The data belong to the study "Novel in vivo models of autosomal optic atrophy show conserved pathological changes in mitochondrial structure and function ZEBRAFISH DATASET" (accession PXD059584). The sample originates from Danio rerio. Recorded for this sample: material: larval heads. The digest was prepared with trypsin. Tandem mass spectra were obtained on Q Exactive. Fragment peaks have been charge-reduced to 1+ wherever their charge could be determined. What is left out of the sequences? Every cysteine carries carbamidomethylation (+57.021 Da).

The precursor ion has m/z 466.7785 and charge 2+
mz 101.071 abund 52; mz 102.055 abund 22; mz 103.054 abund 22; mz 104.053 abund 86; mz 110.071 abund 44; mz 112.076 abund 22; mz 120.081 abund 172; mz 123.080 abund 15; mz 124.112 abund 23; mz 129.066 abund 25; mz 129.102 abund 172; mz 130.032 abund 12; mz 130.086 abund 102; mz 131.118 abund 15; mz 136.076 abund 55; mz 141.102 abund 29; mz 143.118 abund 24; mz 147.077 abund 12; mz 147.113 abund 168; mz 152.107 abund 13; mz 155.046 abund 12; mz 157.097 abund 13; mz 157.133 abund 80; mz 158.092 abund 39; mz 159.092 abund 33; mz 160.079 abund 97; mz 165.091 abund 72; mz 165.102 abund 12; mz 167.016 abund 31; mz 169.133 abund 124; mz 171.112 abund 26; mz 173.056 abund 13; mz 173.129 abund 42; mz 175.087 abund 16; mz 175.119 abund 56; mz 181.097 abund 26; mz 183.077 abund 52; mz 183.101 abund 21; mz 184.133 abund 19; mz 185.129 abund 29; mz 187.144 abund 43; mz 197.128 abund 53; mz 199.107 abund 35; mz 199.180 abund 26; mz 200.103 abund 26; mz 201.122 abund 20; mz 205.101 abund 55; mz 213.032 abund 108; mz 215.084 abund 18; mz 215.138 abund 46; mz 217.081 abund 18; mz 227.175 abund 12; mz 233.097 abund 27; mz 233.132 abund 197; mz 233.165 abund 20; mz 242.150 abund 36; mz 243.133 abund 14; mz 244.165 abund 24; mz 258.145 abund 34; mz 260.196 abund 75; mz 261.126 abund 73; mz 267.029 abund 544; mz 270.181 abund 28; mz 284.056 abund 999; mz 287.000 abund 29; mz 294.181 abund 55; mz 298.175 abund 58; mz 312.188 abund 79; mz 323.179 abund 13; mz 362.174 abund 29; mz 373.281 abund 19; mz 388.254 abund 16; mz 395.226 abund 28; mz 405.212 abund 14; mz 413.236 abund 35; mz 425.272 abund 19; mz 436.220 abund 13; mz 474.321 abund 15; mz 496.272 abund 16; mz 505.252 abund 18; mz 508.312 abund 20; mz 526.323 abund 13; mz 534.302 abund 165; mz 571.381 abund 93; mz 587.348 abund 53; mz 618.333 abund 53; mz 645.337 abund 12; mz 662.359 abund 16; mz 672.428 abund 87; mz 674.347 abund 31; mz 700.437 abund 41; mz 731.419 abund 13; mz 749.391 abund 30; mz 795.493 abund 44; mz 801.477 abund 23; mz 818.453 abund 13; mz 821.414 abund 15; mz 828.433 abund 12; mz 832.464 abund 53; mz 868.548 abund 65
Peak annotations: 147.11 y1 | 260.20 y2 | 373.28 y3 | 571.38 y5 | 672.43 y6 | 261.13 b2 | 362.17 b3 | 129.10 y1-18 | 130.09 y1-17 | 197.13 b2-64 | 298.18 b3-64 | 395.23 b4-64 | 496.27 b5-64 | 233.13 a2 | 104.05 immonium M
Best hit: M[Oxidation]ITPTIIK, secure, 99%
Mods: oxidation on M1 | Chemical formula: C42H77N9O12S | Error: +1.3 ppm | Explained intensity: 22% | Bond coverage: 5 of 7 | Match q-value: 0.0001 | Protein's organism: Danio rerio | Observed mass: 931.542 Da